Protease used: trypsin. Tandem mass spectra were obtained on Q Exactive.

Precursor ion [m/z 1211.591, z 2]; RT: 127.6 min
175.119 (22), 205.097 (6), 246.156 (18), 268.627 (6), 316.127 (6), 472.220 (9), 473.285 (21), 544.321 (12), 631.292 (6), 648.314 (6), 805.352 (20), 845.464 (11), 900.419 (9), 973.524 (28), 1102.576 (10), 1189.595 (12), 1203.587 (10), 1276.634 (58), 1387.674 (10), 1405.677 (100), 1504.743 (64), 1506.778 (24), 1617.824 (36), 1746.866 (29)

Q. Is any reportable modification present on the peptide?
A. No, none.

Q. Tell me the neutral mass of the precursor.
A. 2421.167 Da, which is the difference m/z − 1.00728 multiplied by 2.

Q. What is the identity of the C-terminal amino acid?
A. R, arginine.

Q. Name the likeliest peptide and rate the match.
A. FGLGDWELVESSEQGMLAQVAR
Estimated probability: 99%
Other possibilities: n/a

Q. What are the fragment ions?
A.
175.12  y1
246.16  y2
473.29  y4
544.32  y5
845.46  y8
973.52  y9
1102.58  y10
1189.60  y11
1276.63  y12
1405.68  y13
1504.74  y14
1617.82  y15
1746.87  y16
205.10  b2
805.35  b7
1387.67  y13-18
472.22  b5-18
900.42  b8-18
316.13  internal-WE